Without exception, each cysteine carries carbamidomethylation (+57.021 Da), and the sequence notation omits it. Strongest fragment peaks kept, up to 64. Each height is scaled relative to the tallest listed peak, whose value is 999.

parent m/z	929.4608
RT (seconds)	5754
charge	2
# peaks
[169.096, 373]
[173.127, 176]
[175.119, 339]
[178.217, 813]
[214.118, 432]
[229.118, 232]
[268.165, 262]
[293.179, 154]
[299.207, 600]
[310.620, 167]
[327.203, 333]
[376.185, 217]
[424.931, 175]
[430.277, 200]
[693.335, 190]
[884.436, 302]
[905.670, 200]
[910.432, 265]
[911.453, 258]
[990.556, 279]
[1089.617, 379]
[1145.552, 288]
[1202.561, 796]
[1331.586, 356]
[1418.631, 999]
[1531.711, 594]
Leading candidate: GVGIISEGNET[+27.9949]VEDIAAR, very low, 35%; none of these, medium, 65%
Labelled peaks: 175.119 y1 | 214.118 b3 | 229.118 T[+27.9949]V internal | 299.207 a4 | 327.203 b4 | 430.277 y4 | 884.436 y8-H2O | 1145.552 y10 | 1202.561 y11 | 1331.586 y12 | 1418.631 y13 | 1531.711 y14

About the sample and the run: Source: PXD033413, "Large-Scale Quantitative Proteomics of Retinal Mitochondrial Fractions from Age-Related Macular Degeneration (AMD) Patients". Organism of origin: Homo sapiens. Conditions of this sample: material: retinal pigment epithelium, organelle-enriched fraction; clinical group: no AMD (Minnesota Grading System stage 1). Proteolysis: trypsin. Acquired on Orbitrap Fusion Lumos.